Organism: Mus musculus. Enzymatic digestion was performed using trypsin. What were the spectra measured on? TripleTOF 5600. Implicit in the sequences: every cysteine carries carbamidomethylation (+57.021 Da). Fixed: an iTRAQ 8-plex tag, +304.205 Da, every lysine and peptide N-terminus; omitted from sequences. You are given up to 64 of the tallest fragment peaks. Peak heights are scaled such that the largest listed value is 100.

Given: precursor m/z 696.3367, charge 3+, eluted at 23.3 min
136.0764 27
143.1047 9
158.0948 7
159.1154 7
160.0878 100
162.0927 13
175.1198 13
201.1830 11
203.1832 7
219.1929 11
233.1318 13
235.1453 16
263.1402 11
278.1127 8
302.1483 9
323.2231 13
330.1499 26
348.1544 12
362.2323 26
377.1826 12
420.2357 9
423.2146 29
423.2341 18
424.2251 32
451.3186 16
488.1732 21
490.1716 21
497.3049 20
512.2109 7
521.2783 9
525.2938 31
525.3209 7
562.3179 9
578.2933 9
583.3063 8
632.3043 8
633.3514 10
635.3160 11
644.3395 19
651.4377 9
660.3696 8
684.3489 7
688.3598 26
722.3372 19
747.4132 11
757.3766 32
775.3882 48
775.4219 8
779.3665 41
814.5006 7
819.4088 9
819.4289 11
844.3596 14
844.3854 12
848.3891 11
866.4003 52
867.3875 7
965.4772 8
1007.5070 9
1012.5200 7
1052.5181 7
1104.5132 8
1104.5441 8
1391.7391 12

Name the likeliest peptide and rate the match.
- GYYSPYSVSGSGSTAGSR - 99%

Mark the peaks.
{"y1 +R": 175.1198, "y3++ +GS": 160.0878, "y6 +STA": 578.2933, "y7 +G": 635.3160, "y8 +S": 722.3372, "y9 +G": 779.3665, "y10 +S": 866.4003, "y11 +V": 965.4772, "b1 +G": 362.2323, "b2 +Y": 525.2938, "b3 +Y": 688.3598, "b4 +S": 775.3882, "y1-NH3": 158.0948, "y3-NH3": 302.1483, "y10-H2O": 848.3891, "b4-H2O": 757.3766, "b7-H2O": 1104.5441, "a2": 497.3049, "a3": 660.3696, "internal YSP": 348.1544, "Imm-Y": 136.0764}

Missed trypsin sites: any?
No missed sites.

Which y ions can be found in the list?
y1, y3, y6, y7, y8, y9, y10 and y11.

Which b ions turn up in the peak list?
b1, b2, b3 and b4.

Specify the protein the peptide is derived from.
Plectin (Plec, Q9QXS1), residues 4617 to 4634.